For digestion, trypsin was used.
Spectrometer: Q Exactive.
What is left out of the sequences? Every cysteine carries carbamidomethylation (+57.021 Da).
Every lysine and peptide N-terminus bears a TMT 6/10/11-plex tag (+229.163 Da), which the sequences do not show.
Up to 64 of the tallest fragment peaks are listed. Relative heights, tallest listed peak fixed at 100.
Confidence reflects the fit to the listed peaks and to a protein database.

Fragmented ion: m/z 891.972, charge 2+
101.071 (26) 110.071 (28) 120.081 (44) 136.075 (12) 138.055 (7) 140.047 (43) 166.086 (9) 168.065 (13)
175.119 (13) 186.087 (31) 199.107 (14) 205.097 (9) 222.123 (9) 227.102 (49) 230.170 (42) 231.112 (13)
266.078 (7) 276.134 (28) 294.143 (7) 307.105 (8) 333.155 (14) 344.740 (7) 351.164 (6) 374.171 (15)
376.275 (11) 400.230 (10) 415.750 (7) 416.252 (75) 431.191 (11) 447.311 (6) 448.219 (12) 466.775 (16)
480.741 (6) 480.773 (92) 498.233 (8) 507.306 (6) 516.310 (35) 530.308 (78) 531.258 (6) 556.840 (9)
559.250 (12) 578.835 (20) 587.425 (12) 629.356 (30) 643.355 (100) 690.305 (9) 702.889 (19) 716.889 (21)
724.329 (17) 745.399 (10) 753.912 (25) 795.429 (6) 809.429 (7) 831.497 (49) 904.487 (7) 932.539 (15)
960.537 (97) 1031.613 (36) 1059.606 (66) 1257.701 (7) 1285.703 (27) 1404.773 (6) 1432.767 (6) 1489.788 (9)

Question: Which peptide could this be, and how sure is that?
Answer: KEDEVPEFGQF
Est. probability: 99%

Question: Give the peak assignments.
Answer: 101.07 (imm Q), 120.08 (imm F), 166.09 (y1), 186.09 (int. GQ), 199.11 (int. PE-CO), 205.10 (int. FG), 227.10 (int. PE), 230.17 (cleaved tag), 276.13 (y2-H2O), 294.14 (y2), 333.16 (y3-H2O), 351.16 (y3), 374.17 (int. PEF), 431.19 (int. PEFG), 498.23 (y4), 530.31 (b5++), 559.25 (int. PEFGQ), 578.84 (b6++), 587.43 (b1), 643.36 (b7++), 716.89 (b8++), 724.33 (y6), 745.40 (b9++), 809.43 (b10++), 831.50 (b3), 932.54 (a4), 960.54 (b4), 1031.61 (a5), 1059.61 (b5), 1257.70 (a7), 1285.70 (b7), 1404.77 (a8), 1432.77 (b8), 1489.79 (b9)

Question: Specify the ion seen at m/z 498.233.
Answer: mz=498.233; ion=y4; description=the last 4 residues (FGQF), charge 1+

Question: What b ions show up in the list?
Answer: b1, b3, b4, b5, b6, b7, b8, b9 and b10.

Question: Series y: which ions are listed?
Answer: y1, y2, y3, y4 and y6.